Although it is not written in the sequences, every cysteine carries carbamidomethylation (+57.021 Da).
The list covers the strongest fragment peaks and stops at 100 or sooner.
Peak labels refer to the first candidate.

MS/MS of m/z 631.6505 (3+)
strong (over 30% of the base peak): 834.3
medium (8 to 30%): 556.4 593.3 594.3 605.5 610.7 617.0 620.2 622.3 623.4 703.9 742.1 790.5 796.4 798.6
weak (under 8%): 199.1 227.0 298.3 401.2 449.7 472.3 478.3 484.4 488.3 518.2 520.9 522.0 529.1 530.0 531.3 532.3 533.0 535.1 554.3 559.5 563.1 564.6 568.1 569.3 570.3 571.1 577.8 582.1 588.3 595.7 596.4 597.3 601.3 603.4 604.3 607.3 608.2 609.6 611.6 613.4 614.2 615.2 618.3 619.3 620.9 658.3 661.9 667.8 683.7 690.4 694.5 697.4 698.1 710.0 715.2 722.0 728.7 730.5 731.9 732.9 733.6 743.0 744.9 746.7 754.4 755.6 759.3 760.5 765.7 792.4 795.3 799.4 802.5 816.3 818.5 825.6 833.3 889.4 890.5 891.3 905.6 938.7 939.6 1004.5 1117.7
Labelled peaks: {"478.3": "y3 +M[+15.9949]RR", "754.4": "y5 +LY", "742.1": "y11 2+", "798.6": "y12 2+ +L", "834.3": "y13 2+ +A", "556.4": "y13 3+", "594.3": "y14 3+ +L", "298.3": "b3 +ILA", "759.3": "b7", "623.4": "y4-H2O", "755.6": "y5 iso1"}
Top hit: ILALCMGNHELYM[+15.9949]RR
Confidence: toss-up
Other possibilities: ILALCM[+15.9949]GNHELYMRR (long shot)
Localization is not certain.
Neutral mass: 1891.930 Da

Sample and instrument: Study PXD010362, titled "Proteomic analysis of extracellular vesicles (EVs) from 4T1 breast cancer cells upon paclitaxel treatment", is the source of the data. The sample was taken from Mus musculus. Sample conditions: strain: 4T1; material: extracellular vesicles; treatment: vehicle (cremophor); time: 72 h; medium: EV-depleted medium with 5% FBS. Acquisition instrument: LTQ Orbitrap Elite. MS2 resolution: low (0.5 m/z tolerance).